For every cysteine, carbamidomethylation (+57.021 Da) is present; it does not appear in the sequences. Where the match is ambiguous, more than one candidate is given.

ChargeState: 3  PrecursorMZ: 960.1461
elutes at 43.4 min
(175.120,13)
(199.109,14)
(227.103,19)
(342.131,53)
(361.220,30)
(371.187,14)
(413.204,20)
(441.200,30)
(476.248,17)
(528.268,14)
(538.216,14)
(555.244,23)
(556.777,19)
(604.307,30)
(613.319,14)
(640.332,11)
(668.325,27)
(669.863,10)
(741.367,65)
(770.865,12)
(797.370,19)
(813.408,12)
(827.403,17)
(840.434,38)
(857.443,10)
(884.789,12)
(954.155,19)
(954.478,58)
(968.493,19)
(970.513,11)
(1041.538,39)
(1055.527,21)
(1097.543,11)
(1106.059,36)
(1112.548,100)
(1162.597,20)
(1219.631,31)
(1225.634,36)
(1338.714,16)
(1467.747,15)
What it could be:
  PEDVNLEGSKENVELLGSQVHQDSVR (confident, 99%)
Mods: none
Chemical formula: C120H196N36O46
Theoretical neutral mass: 2877.4104 Da
Precursor error: +2.1 ppm
Intensity explained: 94%
Bond coverage: 18 of 25
Protein: Transmembrane protein 44 (TMEM44, Q2T9K0)
Order not shown by the fragments: P1-E2, G8-V13, S24-V25
Marked peaks:
175.120 y1
199.109 a2
227.103 b2
342.131 b3
361.220 y3
371.187 y6++
413.204 a4
441.200 b4
476.248 y4
528.268 y9++
538.216 b5-NH3
555.244 b5
556.777 y10++
604.307 y5
613.319 y11++
640.332 a6
668.325 b6
669.863 y12++
741.367 y6
770.865 b14++
797.370 b7
827.403 b15++
840.434 y7
954.478 p-NH3+++
968.493 y8
1041.538 y19++
1055.527 y9
1097.543 y20-NH3++
1106.059 y20++
1112.548 y10
1162.597 y21++
1219.631 y22++
1225.634 y11
1338.714 y12
1467.747 y13

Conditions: The biological material was derived from Homo sapiens. Frag. method: HCD.